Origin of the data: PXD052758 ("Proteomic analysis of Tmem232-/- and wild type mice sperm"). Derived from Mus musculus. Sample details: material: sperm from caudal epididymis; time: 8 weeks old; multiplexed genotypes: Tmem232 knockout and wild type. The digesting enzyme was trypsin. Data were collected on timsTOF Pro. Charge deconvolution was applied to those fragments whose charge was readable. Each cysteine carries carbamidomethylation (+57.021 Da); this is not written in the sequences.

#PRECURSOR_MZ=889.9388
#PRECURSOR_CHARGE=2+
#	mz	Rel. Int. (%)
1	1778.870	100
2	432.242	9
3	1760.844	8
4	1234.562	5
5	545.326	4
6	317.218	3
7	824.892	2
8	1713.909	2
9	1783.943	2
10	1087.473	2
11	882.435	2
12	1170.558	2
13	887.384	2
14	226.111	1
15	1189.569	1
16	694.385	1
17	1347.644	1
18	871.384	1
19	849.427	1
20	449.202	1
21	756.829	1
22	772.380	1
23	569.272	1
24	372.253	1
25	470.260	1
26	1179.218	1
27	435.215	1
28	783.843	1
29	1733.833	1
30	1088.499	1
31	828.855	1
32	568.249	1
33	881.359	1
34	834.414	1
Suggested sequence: RQCEVVDEAFIN[+0.9840]GLK [70%]
Neutral mass: 1777.863 Da
Identified fragments: y3 = 317.218, y4 = 432.242, y5 = 545.326, b6 = 772.380, b9 = 1087.473, b10 = 1234.562, b11 = 1347.644, parent = 1778.870